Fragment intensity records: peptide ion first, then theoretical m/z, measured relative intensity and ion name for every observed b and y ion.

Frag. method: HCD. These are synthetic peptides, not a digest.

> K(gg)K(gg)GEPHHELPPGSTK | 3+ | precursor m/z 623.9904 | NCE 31
147.113 70 y1
248.160 90 y2
483.256 649 y9²⁺
485.283 140 b2
489.267 50 y5
521.763 100 b7²⁺
551.786 80 y10²⁺
586.320 999 y6
600.312 779 y11²⁺
642.826 230 b9²⁺
671.347 370 b4
691.352 90 b10²⁺
693.344 380 y13²⁺
699.404 200 y7
814.413 140 y14²⁺
828.446 210 y8
905.459 230 b6
965.505 170 y9

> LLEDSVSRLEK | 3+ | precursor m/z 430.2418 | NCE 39
147.113 450 y1
227.175 170 b2
276.155 100 y2
366.224 50 y6²⁺
389.239 120 y3
409.740 130 y7²⁺
467.254 40 y8²⁺
545.341 90 y4
632.373 999 y5
731.441 370 y6
818.473 849 y7
933.500 639 y8
1062.543 200 y9

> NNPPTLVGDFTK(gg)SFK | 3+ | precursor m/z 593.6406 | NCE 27
147.113 30 y1
229.093 140 b2
294.181 20 y2
326.146 10 b3
362.703 10 y5²⁺
381.213 40 y3
436.237 30 y6²⁺
493.751 10 y7²⁺
522.261 40 y8²⁺
524.246 10 b5
571.796 40 y9²⁺
623.351 50 y4
637.330 50 b6
678.862 20 y11²⁺
724.399 70 y5
727.388 180 y12²⁺
775.914 999 y13²⁺
832.936 10 y14²⁺
871.467 40 y6
908.447 10 b9
986.494 30 y7
1043.516 130 y8
1142.584 20 y9

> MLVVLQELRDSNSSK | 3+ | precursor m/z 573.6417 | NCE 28
147.113 20 y1
234.145 10 y2
245.132 240 b2
344.200 70 b3
443.269 10 b4
522.252 20 y5
582.286 80 y10²⁺
638.828 260 y11²⁺
688.362 519 y12²⁺
737.897 999 y13²⁺
794.439 200 y14²⁺

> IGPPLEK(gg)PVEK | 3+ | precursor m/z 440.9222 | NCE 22
147.113 50 y1
171.113 170 b2
236.642 90 y4²⁺
268.166 20 b3
276.155 40 y2
357.711 80 y5²⁺
365.218 130 b4
375.224 20 y3
425.245 50 b7²⁺
472.277 430 y4
478.302 100 b5
478.774 30 y7²⁺
523.306 10 b9²⁺
527.301 160 y8²⁺
575.827 999 y9²⁺
604.338 859 y10²⁺
607.345 100 b6
714.414 110 y5
843.457 70 y6
849.483 30 b7
956.541 10 y7
1053.594 90 y8

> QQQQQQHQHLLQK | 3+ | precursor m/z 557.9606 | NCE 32
147.113 999 y1
257.124 849 b2
275.171 649 y2
319.703 100 y5²⁺
383.732 100 y6²⁺
385.183 400 b3
388.255 749 y3
452.262 849 y7²⁺
501.340 549 y4
513.242 100 b4
516.291 250 y8²⁺
580.320 500 y9²⁺
586.271 200 b9²⁺
638.398 699 y5
642.813 50 b10²⁺
644.349 549 y10²⁺
708.379 799 y11²⁺
763.385 250 b12²⁺
766.457 300 y6
769.359 50 b6
772.408 150 y12²⁺
903.516 400 y7
1031.574 100 y8
1159.633 50 y9

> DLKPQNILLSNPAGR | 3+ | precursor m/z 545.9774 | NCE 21
200.619 100 y4²⁺
229.118 380 b2
232.140 20 y2
257.640 40 y5²⁺
301.156 80 y6²⁺
303.178 10 y3
348.687 200 b6²⁺
357.213 60 b3
357.698 190 y7²⁺
400.230 709 y4
405.229 599 b7²⁺
414.240 110 y8²⁺
461.771 509 b8²⁺
514.273 320 y5
518.313 260 b9²⁺
561.830 90 b10²⁺
582.325 40 b5
601.305 939 y6
618.851 30 b11²⁺
640.359 50 y12²⁺
667.377 10 b12²⁺
696.367 569 b6
714.389 999 y7
809.452 579 b7
827.473 519 y8
922.536 380 b8
940.557 10 y9
1035.620 50 b9
1122.652 20 b10
1236.695 10 b11

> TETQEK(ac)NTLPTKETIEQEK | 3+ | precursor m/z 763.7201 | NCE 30
147.113 120 y1
231.098 999 b2
276.155 120 y2
332.145 150 b3
404.214 100 y3
460.204 20 b4
502.767 60 y8²⁺
533.257 190 y4
553.290 50 y9²⁺
589.246 60 b5
601.817 889 y10²⁺
646.341 110 y5
658.359 130 y11²⁺
708.883 90 y12²⁺
747.388 190 y6
759.352 20 b6
765.904 270 y13²⁺
822.410 30 b14²⁺
850.957 470 y14²⁺
873.395 20 b7
876.431 250 y7
915.478 689 y15²⁺
974.443 30 b8
979.508 280 y16²⁺
1004.526 120 y8
1030.031 829 y17²⁺
1105.573 90 y9
1202.626 969 y10
1315.710 90 y11
1416.758 20 y12
1530.801 20 y13

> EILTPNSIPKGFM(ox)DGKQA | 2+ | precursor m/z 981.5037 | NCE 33
218.114 190 y2
243.134 999 b2
356.218 480 b3
403.230 200 y4
457.266 260 b4
518.257 120 y5
753.375 210 y14²⁺
803.898 90 y15²⁺
869.382 100 y8
1094.530 779 y10
1207.614 110 y11
1505.742 280 y14

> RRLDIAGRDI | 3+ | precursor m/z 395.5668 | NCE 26
132.102 29 y1
157.108 14 b2²⁺
266.148 14 y5²⁺
271.164 999 b4²⁺
327.706 14 b5²⁺
460.251 130 y4
531.289 304 y5
644.373 434 y6